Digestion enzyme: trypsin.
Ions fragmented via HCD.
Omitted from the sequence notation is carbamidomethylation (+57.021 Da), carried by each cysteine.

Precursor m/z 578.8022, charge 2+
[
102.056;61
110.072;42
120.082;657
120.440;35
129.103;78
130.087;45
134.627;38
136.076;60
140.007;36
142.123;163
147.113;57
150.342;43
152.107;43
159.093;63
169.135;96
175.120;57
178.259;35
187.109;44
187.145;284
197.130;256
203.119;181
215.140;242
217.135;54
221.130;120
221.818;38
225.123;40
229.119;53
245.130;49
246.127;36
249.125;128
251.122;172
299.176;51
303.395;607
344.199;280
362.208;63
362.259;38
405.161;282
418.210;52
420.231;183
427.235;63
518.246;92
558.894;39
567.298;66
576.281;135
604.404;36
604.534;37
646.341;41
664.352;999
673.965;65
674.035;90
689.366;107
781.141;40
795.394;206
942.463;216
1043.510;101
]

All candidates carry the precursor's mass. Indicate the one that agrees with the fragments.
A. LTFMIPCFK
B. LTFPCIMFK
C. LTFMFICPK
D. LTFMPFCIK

D. Matches among the b and y ions: 7 for A, 6 for B, 7 for C and 9 for D.

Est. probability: 99%
What each peak is: y5 664.352, imm. F 120.082, a2 187.145, internal PFC 405.161, b3-H2O 344.199, b2-H2O 197.130, b2 215.140, y7 942.463, y6 795.394, y3 420.231, internal TF 249.125, internal TF-CO 221.130, y8 1043.510, internal PFCI 518.246, y1-H2O 129.103, y4 567.298, b3 362.208, y1 147.113, internal PF-CO 217.135, internal PF 245.130, y1-NH3 130.087